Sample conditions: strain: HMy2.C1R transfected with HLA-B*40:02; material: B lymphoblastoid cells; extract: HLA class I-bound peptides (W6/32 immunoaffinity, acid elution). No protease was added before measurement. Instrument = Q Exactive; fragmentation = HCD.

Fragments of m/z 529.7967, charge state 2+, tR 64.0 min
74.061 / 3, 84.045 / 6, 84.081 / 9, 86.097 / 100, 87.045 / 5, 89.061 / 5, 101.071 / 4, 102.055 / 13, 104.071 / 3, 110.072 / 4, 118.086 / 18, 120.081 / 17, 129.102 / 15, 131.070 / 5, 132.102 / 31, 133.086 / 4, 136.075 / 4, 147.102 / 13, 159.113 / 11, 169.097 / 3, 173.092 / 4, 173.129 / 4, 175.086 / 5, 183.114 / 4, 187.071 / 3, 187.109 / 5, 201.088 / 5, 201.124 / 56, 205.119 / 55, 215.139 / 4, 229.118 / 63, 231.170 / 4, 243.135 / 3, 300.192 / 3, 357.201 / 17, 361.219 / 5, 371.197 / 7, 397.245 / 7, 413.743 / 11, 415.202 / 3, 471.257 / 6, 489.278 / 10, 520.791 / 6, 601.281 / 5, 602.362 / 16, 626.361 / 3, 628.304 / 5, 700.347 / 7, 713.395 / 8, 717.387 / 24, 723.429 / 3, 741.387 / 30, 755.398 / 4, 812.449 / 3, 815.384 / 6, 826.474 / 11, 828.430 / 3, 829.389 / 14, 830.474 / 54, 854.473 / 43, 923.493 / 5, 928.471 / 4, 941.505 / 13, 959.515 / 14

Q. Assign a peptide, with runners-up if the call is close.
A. VEERNLLSV
Confidence: 90%

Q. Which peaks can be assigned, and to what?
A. 118.086 y1+; 205.119 y2+; 830.474 y7+; 959.515 y8+; 229.118 b2+; 628.304 b5+; 741.387 b6+; 371.197 b6++; 854.473 b7+; 941.505 b8+; 471.257 b8++; 187.109 y2-H2O+; 300.192 y3-H2O+; 923.493 b8-H2O+; 201.124 a2+; 713.395 a6+; 826.474 a7+; 520.791 parent-H2O++; 84.045 Imm-E-H2O; 86.097 Imm-L/I; 102.055 Imm-E

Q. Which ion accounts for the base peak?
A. m/z 86.097 is labelled Imm-L/I, which refers to the immonium ion of leucine or isoleucine.

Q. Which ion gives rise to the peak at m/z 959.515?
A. m/z 959.515 is labelled y8+, which refers to the last 8 residues (EERNLLSV), charge 1+.

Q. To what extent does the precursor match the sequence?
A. The theoretical m/z is 529.7957, which gives an error of +2.0 ppm.

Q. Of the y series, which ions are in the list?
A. y1, y2, y7 and y8.